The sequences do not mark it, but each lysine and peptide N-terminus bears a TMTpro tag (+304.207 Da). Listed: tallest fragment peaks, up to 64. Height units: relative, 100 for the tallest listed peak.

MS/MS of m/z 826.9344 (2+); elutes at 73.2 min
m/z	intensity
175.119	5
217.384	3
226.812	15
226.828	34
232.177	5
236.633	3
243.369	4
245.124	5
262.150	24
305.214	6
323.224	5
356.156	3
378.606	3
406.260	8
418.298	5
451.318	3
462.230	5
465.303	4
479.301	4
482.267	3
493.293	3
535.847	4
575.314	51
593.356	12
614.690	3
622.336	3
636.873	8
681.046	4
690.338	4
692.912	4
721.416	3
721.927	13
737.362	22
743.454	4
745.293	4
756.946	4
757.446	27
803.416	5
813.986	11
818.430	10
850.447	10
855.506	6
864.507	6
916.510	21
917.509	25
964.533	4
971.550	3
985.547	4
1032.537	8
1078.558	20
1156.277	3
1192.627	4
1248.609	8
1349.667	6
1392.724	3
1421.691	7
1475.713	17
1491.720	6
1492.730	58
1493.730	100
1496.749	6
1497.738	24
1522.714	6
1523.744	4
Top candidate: TSEDLLDLAESR
P(correct): 99%
Chemical formula: C63[13C]7H118N16[15N]2O27; Theoretical neutral mass: 1651.8589 Da; Share of listed intensity explained: 27%; Backbone bonds with an ion: 10 of 11; Neutral mass: 1651.854 Da; Residues whose order the peaks leave open: A9-E10
Ions assigned:
175.119	5	y_1
217.384	3	?
226.812	15	?
226.828	34	?
232.177	5	?
236.633	3	?
243.369	4	?
245.124	5	y_2-17
262.150	24	y_2
305.214	6	cleaved tag
323.224	5	?
356.156	3	?
378.606	3	?
406.260	8	b_1
418.298	5	?
451.318	3	?
462.230	5	y_4
465.303	4	a_2
479.301	4	?
482.267	3	?
493.293	3	b_2
535.847	4	?
575.314	51	y_5
593.356	12	?
614.690	3	?
622.336	3	b_3
636.873	8	?
681.046	4	?
690.338	4	y_6
692.912	4	?
721.416	3	?
721.927	13	?
737.362	22	b_4
743.454	4	?
745.293	4	?
756.946	4	?
757.446	27	?
803.416	5	y_7
813.986	11	?
818.430	10	?
850.447	10	b_5
855.506	6	?
864.507	6	?
916.510	21	y_8
917.509	25	?
964.533	4	?
971.550	3	?
985.547	4	?
1032.537	8	?
1078.558	20	b_7
1156.277	3	?
1192.627	4	?
1248.609	8	?
1349.667	6	?
1392.724	3	?
1421.691	7	?
1475.713	17	?
1491.720	6	?
1492.730	58	?
1493.730	100	?
1496.749	6	?
1497.738	24	?
1522.714	6	?
1523.744	4	?

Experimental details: Digestion enzyme: trypsin. Spectrometer: Orbitrap Fusion Lumos.